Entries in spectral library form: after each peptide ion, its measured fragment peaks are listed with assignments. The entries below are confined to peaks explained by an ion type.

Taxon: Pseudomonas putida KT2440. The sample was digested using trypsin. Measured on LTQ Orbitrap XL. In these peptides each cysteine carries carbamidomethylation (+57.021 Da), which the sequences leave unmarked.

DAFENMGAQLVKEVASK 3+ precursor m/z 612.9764
129.10 10 y1-H2O
147.11 5 y1
159.08 100 a2
187.07 42 b2
234.14 27 y2
249.12 40 int. FE-CO
277.12 34 int. FE
305.18 19 y3
334.14 10 b3
391.16 10 int. FEN
565.33 65 y11^2
630.85 44 y12^2
661.39 18 y6
687.87 86 y13^2
743.39 19 y14-H2O^2
743.89 23 y14-NH3^2
752.39 52 y14^2
760.46 11 y7
825.93 29 y15^2
873.54 11 y8
1129.65 23 y11
Confidence: 0.95